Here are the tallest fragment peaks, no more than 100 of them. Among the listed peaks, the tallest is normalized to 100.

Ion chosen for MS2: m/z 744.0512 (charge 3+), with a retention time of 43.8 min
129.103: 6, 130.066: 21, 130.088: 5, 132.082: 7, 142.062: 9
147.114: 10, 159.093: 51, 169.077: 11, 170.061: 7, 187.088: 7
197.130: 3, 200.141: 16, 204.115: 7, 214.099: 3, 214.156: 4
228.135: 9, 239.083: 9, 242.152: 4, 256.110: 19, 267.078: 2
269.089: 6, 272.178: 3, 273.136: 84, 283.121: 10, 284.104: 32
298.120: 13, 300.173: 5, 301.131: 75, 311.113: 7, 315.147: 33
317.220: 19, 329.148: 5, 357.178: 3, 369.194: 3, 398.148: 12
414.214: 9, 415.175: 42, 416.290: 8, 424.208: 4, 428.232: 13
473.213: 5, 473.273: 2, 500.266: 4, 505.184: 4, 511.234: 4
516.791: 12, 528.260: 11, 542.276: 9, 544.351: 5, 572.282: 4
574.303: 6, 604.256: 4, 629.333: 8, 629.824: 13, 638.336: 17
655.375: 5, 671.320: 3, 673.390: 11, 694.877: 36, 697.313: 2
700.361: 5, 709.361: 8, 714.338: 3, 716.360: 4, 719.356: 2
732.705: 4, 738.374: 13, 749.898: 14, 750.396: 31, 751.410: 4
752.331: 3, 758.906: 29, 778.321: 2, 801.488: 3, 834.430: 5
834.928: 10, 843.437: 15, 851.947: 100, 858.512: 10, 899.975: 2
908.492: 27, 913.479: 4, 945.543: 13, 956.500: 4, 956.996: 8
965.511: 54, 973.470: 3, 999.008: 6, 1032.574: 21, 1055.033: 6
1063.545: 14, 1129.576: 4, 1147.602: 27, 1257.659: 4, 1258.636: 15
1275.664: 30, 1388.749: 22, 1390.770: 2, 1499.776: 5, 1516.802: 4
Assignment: NWNIWQIQDSSGKEQVGIK
Probability correct: 99%
Modified residues: none
Monoisotopic mass: 2229.1178 Da
Mass error: +6.2 ppm
Share of listed intensity explained: 81%
Bond coverage: 16 of 18
Taxon: Homo sapiens
Measured neutral mass: 2229.132 Da
Peak annotations:
147.11,y1
317.22,y3
416.29,y4
544.35,y5
673.39,y6
801.49,y7
858.51,y8
945.54,y9
473.27,y9²⁺
1032.57,y10
516.79,y10²⁺
1147.60,y11
574.30,y11²⁺
1275.66,y12
638.34,y12²⁺
1388.75,y13
694.88,y13²⁺
1516.80,y14
758.91,y14²⁺
851.95,y15²⁺
908.49,y16²⁺
965.51,y17²⁺
301.13,b2
415.18,b3
528.26,b4
714.34,b5
129.10,y1-H2O
130.09,y1-NH3
655.38,y6-H2O
1257.66,y12-H2O
1258.64,y12-NH3
629.33,y12-H2O²⁺
629.82,y12-NH3²⁺
1499.78,y14-NH3
749.90,y14-H2O²⁺
750.40,y14-NH3²⁺
843.44,y15-NH3²⁺
899.98,y16-NH3²⁺
956.50,y17-H2O²⁺
957.00,y17-NH3²⁺
283.12,b2-H2O
284.10,b2-NH3
398.15,b3-NH3
511.23,b4-NH3
697.31,b5-NH3
273.14,a2
500.27,a4
738.37,prec-NH3³⁺
200.14,int. NI-CO
214.16,int. QI-CO
228.14,int. NI
242.15,int. QI
272.18,int. IW-CO
300.17,int. IW
315.15,int. WQ
357.18,int. IQD
414.21,int. WNI
428.23,int. IWQ
542.28,int. NIWQ
159.09,imm(W)

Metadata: Organism(s): Homo sapiens. The proteins had been digested by trypsin. The method of fragmentation was HCD.